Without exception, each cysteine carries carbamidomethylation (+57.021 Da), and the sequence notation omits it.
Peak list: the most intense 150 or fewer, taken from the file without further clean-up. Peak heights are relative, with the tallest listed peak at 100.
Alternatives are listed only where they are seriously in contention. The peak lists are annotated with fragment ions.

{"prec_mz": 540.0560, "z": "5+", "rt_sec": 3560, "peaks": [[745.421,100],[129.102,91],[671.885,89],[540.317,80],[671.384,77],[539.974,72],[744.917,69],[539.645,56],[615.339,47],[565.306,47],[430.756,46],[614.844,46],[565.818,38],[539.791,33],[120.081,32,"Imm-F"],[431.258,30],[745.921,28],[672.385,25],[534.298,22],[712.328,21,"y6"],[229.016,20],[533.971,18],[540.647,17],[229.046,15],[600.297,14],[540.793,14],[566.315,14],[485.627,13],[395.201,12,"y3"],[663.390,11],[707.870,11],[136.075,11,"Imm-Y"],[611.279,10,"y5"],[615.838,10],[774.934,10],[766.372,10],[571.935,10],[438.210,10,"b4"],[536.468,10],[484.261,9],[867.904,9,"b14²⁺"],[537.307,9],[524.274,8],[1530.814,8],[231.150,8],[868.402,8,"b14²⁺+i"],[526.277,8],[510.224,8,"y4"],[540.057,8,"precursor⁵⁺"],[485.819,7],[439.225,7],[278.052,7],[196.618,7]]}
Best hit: KGHDLEFCLYGREEHLTTN(+0.98)GYR
Confidence in the match: 90%
Modified residues: deamidation on N19; Molecular formula: C117H174N34O38S; Theoretical neutral mass: 2695.2449 Da; Error: -0.5 ppm; Backbone bonds with an ion: 6 of 21; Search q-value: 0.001; Organism: Homo sapiens; Measured neutral mass: 2695.244 Da

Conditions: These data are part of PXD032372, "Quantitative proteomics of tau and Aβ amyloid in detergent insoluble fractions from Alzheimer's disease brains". Organism(s): Homo sapiens. The sample: material: frontal cortex; clinical group: Alzheimer's disease. The peptides come from proteins digested with Lys-N. The fragmentation method was HCD, and the measurements were made on Orbitrap Eclipse.